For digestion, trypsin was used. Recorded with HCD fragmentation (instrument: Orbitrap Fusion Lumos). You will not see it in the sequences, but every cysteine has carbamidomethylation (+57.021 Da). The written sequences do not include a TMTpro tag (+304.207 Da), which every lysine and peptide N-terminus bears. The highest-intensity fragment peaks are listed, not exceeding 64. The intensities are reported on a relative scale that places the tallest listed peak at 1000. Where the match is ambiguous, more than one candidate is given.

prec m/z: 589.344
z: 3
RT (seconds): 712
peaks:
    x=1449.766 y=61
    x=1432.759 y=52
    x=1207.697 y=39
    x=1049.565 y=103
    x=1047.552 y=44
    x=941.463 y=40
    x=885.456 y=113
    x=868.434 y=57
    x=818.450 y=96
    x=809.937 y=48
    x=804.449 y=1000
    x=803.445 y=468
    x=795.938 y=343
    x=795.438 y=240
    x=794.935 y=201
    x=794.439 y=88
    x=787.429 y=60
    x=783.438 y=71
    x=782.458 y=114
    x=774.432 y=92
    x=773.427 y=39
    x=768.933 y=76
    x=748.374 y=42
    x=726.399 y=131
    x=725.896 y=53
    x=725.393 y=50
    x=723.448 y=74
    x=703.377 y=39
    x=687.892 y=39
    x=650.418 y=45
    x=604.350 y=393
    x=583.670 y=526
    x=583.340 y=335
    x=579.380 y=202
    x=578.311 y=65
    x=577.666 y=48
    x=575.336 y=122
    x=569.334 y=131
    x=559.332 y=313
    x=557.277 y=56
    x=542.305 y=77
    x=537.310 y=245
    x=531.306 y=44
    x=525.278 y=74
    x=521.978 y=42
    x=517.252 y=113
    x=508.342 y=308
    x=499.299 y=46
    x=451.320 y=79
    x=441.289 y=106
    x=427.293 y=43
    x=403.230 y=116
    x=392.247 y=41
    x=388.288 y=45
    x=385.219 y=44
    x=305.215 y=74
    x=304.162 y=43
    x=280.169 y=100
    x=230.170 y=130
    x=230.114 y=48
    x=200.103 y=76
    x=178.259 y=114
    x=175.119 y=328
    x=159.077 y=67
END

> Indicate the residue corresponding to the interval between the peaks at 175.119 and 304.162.
It works out to 129.043, which fits glutamate (E) (residue mass 129.043).

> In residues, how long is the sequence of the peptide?
11 residues in total.

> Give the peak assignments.
| m/z | ion |
|---|---|
| 175.119 | y1 +R |
| 304.162 | y2 +E |
| 559.332 | y4 +VR |
| 280.169 | y4++ |
| 885.456 | y8 |
| 687.892 | y10++ +GK |
| 392.247 | b1 +S |
| 441.289 | b3++ +GK |
| 1207.697 | b7 |
| 604.350 | b7++ |
| 542.305 | y4-NH3 |
| 868.434 | y8-NH3 |
| 583.340 | precursor-H2O+++ |
| 583.670 | precursor-NH3+++ |
| 385.219 | VRE internal |
| 305.215 | intact tag |

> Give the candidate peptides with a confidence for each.
SGKPGGDVRER
Posterior probability: 0.99

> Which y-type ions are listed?
y1, y2, y4, y8 and y10.

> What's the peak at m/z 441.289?
The peak at m/z 441.289 is assigned to b3++, which represents the first 3 residues (SGK), charge 2+.